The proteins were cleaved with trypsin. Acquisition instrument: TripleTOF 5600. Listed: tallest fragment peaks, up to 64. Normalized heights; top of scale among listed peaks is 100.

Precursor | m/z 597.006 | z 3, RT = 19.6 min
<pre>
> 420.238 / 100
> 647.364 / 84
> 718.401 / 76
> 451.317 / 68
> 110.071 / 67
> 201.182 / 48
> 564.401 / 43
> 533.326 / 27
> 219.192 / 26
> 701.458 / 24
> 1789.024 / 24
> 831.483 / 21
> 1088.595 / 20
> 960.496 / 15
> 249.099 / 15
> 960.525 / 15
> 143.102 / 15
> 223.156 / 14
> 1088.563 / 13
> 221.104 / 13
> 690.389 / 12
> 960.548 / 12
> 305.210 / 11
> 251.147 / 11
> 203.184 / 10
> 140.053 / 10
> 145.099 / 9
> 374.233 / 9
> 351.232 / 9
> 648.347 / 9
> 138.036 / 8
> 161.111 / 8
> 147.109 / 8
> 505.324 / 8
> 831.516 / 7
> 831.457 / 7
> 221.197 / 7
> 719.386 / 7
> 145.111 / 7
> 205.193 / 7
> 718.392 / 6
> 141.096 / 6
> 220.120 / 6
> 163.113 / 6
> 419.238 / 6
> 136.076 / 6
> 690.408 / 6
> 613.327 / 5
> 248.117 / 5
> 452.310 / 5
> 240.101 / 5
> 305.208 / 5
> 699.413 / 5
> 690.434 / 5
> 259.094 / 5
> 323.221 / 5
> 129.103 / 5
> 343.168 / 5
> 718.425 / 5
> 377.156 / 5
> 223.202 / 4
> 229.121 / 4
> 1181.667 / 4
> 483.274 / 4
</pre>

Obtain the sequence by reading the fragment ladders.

With m/z 597.006 and charge 3+, the precursor has a neutral mass of 1787.996 Da.

In the y series, reading runs from the C-terminus and begins at water plus a proton (19.018):
y1 451.317: +432.299 = K(+304.21)
y2 564.401: +113.084 = L/I
y3 701.458: +137.057 = H
Last y ion to whole peptide (MH+): 1087.55 = an unread stretch

The b series goes from the N-terminus, and its starting value is a proton (1.007):
b1 420.238: +419.231 = D with the terminal +304.21
b2 533.326: +113.088 = L/I
b3 647.364: +114.038 = N
b4 718.401: +71.037 = A
b5 831.483: +113.082 = L/I
b6 960.525: +129.042 = E
b7 1088.595: +128.070 = Q
From the last b ion to the whole peptide (MH+ - H2O): 682.40 = an unread stretch

The spectrum matches (+304.21)-DINALEQHIK(+304.21), whose calculated mass is 1788.036 Da. The mass differences alone cannot distinguish L from I.

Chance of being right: 99%
Identified fragments: y1+ 451.317 | y2+ 564.401 | y3+ 701.458 | y3++ 351.232 | b1+ 420.238 | b2+ 533.326 | b3+ 647.364 | b4+ 718.401 | b5+ 831.483 | b6+ 960.525 | b7+ 1088.595 | b8++ 613.327 | a2+ 505.324 | a4+ 690.408 | precursor+ 1789.024 | int. HI-CO 223.156 | int. HI 251.147 | imm(H) 110.071 | intact tag 305.210